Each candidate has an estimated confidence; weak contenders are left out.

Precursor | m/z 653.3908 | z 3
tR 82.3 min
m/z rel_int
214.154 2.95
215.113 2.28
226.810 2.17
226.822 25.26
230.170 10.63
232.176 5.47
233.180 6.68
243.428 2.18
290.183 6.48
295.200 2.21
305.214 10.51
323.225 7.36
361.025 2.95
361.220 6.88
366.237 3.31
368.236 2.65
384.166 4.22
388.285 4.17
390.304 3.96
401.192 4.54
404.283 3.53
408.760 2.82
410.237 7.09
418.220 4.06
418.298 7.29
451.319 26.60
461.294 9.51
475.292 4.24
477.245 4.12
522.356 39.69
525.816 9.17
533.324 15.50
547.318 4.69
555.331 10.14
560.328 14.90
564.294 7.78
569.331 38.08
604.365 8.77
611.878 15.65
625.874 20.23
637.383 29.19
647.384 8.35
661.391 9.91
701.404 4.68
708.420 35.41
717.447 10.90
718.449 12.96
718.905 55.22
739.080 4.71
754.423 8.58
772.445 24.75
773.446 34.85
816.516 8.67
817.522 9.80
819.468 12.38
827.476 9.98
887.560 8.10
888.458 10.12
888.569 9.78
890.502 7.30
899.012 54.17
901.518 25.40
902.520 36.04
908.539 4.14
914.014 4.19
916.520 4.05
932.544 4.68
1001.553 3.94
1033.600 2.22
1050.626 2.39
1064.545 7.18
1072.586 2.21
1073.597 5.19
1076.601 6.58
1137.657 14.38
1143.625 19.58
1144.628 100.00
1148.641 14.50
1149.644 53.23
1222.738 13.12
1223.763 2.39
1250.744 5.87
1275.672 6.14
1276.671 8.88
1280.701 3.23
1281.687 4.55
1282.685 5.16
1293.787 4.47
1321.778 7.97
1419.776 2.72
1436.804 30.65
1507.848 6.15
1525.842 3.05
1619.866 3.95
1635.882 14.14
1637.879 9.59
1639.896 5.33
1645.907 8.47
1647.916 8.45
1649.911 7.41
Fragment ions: 451.319 = y1 +K(tmtpro) | 522.356 = y2 +A | 637.383 = y3 +D | 708.420 = y4 +A | 908.539 = y6 +SI | 404.283 = b1 +(tmtpro)-V | 475.292 = b5++ | 1050.626 = b6 +T | 525.816 = b6++ | 1137.657 = b7 +S | 569.331 = b7++ | 1250.744 = b8 +I | 625.874 = b8++ | 1321.778 = b9 +A | 661.391 = b9++ | 1436.804 = b10 +D | 718.905 = b10++ | 1507.848 = b11 +A | 754.423 = b11++ | 819.468 = b4-NH3 | 410.237 = b4-NH3++ | 932.544 = b5-NH3 | 1033.600 = b6-NH3 | 560.328 = b7-H2O++ | 1419.776 = b10-NH3 | 1222.738 = a8 | 1293.787 = a9 | 647.384 = prec-H2O+++ | 305.214 = intact tag
Proposed peptide: (tmtpro)-VREFLTSIADAK(tmtpro)
Estimated probability: 0.95
Modified residues: a TMTpro tag on the N-terminus and a TMTpro tag on K12
Monoisotopic mass: 1957.1494 Da
Precursor error: +0.6 ppm
Intensity explained: 36%
Bond coverage: 8 of 11
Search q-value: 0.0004
Protein's organism: Bdellovibrio bacteriovorus
Further peaks fit a co-eluting peptide: (tmtpro)-LDAIVAWGR [z=2] - 418.220 = y3 | 533.324 = b2 | 604.365 = b3 | 701.404 = y6 | 717.447 = b4 | 772.445 = y7 | 816.516 = b5

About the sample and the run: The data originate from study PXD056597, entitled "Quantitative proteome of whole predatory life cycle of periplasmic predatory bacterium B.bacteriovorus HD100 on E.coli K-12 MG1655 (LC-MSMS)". Biological source: Bdellovibrio bacteriovorus HD100. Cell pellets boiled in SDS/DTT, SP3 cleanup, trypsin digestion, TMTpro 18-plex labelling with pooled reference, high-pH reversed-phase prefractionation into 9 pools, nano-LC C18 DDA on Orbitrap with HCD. Conditions of this sample: strain: HD100 and K-12 MG1655; material: cell pellet; genotype: wild type; medium: Ca/HEPES buffer. Protease: trypsin. Data acquired on Orbitrap Fusion Lumos.